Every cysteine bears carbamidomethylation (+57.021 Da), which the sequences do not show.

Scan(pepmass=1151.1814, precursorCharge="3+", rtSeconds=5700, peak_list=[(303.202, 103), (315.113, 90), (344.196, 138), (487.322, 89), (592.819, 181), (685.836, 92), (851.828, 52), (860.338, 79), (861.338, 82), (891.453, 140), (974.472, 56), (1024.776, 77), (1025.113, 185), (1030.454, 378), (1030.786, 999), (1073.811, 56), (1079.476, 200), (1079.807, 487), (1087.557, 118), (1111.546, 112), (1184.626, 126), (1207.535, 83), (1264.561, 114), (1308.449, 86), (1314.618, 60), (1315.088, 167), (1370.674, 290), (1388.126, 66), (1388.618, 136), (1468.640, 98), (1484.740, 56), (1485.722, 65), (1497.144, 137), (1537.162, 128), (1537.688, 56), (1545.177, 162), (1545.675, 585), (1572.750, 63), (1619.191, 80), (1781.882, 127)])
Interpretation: ITFPGCFTN[+0.9840]SCCSHPLSNPGELEENDAIGVK
Probability correct: 0.40
Not ruled out: ITFPGCFTNSCCSHPLSN[+0.9840]PGELEENDAIGVK (0.20)
The site of the modification is ambiguous.
What each peak is (best match): 303.202 -> y3, 315.113 -> int(PGC), 344.196 -> b3-H2O, 487.322 -> y5, 685.836 -> y13++, 891.453 -> y17++, 974.472 -> y9, 1030.786 -> y28+++, 1079.807 -> y29+++, 1087.557 -> y10, 1264.561 -> y23++, 1315.088 -> y24++, 1370.674 -> y13, 1388.618 -> y25++, 1468.640 -> y26++, 1484.740 -> y14, 1497.144 -> y27++, 1537.162 -> y28-NH3++, 1545.675 -> y28++, 1619.191 -> y29++, 1781.882 -> y17

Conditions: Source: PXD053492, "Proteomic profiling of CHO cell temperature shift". organism=Cricetulus griseus. Conditions of this sample: strain: CHO-K1 (monoclonal antibody producing); material: cells; medium: SFM-II; treatment: temperature shift to 31 °C. The sample was digested using trypsin. Run on Orbitrap Eclipse, fragmented with HCD.